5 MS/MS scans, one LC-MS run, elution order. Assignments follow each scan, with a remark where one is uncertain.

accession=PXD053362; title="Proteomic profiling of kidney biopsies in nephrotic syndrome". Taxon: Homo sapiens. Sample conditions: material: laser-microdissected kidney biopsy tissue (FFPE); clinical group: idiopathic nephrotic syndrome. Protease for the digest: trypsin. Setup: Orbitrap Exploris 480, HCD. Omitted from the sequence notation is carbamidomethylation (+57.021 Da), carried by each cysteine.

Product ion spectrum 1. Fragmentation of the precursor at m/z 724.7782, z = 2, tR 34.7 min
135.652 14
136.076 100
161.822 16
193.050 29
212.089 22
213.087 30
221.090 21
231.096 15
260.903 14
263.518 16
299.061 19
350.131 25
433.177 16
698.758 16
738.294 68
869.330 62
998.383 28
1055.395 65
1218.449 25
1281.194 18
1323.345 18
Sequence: no reliable match

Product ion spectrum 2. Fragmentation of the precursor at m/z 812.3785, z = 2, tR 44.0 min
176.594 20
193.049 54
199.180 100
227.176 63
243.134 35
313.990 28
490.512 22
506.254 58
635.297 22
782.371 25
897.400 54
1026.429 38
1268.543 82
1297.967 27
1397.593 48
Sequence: LLEGGQEDFESSGAGK
Estimated probability: 0.90
Mods: none
Annotated peaks: [(199.180, "a_2"), (227.176, "b_2"), (243.134, "int. LE"), (506.254, "y_6"), (635.297, "y_7"), (782.371, "y_8"), (897.400, "y_9"), (1026.429, "y_10"), (1268.543, "y_13"), (1397.593, "y_14")]

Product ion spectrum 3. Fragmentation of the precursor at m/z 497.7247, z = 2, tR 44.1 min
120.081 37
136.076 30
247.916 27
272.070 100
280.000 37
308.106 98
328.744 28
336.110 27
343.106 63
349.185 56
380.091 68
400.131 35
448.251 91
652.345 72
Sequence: CQ(-nh3)AGFVSSR
Estimated probability: 0.75
Annotated peaks: [(120.081, "imm(F)"), (272.070, "b_2"), (343.106, "b_3"), (349.185, "y_3"), (400.131, "b_4"), (448.251, "y_4"), (652.345, "y_6")]

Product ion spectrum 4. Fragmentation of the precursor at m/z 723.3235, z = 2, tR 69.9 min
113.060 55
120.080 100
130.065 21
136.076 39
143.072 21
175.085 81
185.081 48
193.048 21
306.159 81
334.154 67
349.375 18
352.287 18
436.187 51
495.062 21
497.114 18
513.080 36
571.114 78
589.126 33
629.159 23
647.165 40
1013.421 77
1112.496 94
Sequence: FWVGDELYCEK
Estimated probability: 0.80
Annotated peaks: [(120.080, "imm(F)"), (136.076, "imm(Y)"), (306.159, "a_2"), (334.154, "b_2"), (436.187, "y_3"), (1013.421, "y_8"), (1112.496, "y_9")]

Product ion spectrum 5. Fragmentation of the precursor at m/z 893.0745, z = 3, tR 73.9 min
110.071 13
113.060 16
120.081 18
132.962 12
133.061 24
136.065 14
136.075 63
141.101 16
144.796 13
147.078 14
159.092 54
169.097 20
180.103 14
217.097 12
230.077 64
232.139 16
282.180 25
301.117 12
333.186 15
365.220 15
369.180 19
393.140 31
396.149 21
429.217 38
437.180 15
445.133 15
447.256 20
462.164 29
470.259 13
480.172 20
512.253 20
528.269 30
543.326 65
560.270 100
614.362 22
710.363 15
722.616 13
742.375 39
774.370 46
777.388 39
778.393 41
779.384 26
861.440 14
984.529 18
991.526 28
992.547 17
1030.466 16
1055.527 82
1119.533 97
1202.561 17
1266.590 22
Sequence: NDYSYWLSTPALM(ox)PMNM(diox)APITGR
Estimated probability: 0.30
Alternative assignments: NDYSYWLSTP(ox)ALMPMNM(diox)APITGR (confidence 0.05)
Annotated peaks under the best match: [(136.075, "imm(Y)"), (141.101, "int. PA-28"), (159.092, "imm(W)"), (169.097, "int. PA"), (230.077, "b_2"), (232.139, "y_2"), (282.180, "int. PAL"), (333.186, "y_3"), (393.140, "b_3"), (429.217, "int. PALM(ox)"), (437.180, "int. SYW"), (462.164, "b_4-18"), (480.172, "b_4"), (543.326, "y_5"), (560.270, "y_10(2+)"), (614.362, "y_6"), (742.375, "y_14-64(2+)"), (774.370, "y_14(2+)"), (777.388, "y_7"), (1119.533, "y_10"), (1202.561, "y_11-64")]